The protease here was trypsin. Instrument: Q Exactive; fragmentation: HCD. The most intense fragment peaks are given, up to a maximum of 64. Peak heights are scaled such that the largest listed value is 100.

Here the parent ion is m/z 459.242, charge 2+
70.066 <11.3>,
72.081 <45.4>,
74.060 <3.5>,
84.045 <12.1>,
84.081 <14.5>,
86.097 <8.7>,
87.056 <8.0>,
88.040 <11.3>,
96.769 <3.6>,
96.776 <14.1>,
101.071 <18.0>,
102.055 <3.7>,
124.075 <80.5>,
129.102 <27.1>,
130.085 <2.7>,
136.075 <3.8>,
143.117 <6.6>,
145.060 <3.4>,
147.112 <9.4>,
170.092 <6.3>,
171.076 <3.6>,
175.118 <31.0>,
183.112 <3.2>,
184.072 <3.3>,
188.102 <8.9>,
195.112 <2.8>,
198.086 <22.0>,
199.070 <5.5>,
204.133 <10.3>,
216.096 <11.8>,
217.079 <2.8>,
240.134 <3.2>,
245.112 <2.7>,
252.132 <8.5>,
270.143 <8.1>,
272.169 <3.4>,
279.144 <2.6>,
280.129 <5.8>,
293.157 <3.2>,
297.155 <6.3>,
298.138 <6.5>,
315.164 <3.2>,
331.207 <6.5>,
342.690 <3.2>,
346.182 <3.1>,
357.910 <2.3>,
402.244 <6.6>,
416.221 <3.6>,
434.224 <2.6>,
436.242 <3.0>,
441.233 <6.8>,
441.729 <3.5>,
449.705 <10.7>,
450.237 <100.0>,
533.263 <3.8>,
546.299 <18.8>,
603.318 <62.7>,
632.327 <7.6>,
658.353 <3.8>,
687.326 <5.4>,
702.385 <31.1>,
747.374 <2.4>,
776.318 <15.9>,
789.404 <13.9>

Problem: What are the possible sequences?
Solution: QSVGSGAGVR (almost certain, 99%)

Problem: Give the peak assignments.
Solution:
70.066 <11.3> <?>,
72.081 <45.4> <V immonium>,
74.060 <3.5> <?>,
84.045 <12.1> <Q-NH3 immonium>,
84.081 <14.5> <?>,
86.097 <8.7> <?>,
87.056 <8.0> <?>,
88.040 <11.3> <?>,
96.769 <3.6> <?>,
96.776 <14.1> <?>,
101.071 <18.0> <a1>,
102.055 <3.7> <?>,
124.075 <80.5> <?>,
129.102 <27.1> <?>,
130.085 <2.7> <?>,
136.075 <3.8> <?>,
143.117 <6.6> <?>,
145.060 <3.4> <int. GS>,
147.112 <9.4> <?>,
170.092 <6.3> <?>,
171.076 <3.6> <?>,
175.118 <31.0> <y1>,
183.112 <3.2> <?>,
184.072 <3.3> <?>,
188.102 <8.9> <a2>,
195.112 <2.8> <?>,
198.086 <22.0> <b2-H2O>,
199.070 <5.5> <b2-NH3>,
204.133 <10.3> <?>,
216.096 <11.8> <b2>,
217.079 <2.8> <?>,
240.134 <3.2> <?>,
245.112 <2.7> <?>,
252.132 <8.5> <?>,
270.143 <8.1> <?>,
272.169 <3.4> <?>,
279.144 <2.6> <?>,
280.129 <5.8> <?>,
293.157 <3.2> <y7-H2O 2+>,
297.155 <6.3> <b3-H2O>,
298.138 <6.5> <b3-NH3>,
315.164 <3.2> <b3>,
331.207 <6.5> <y3>,
342.690 <3.2> <y8-H2O 2+>,
346.182 <3.1> <?>,
357.910 <2.3> <?>,
402.244 <6.6> <y4>,
416.221 <3.6> <?>,
434.224 <2.6> <?>,
436.242 <3.0> <?>,
441.233 <6.8> <?>,
441.729 <3.5> <?>,
449.705 <10.7> <?>,
450.237 <100.0> <p-H2O 2+>,
533.263 <3.8> <?>,
546.299 <18.8> <y6>,
603.318 <62.7> <y7>,
632.327 <7.6> <?>,
658.353 <3.8> <?>,
687.326 <5.4> <?>,
702.385 <31.1> <y8>,
747.374 <2.4> <?>,
776.318 <15.9> <?>,
789.404 <13.9> <?>

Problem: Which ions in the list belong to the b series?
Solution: b2 and b3.

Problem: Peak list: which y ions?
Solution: y1, y3, y4, y6, y7 and y8.

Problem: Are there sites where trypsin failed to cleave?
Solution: The peptide contains none.

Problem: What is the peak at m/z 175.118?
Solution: Peak at m/z 175.118, assigned y1: the last residue (R), charge 1+.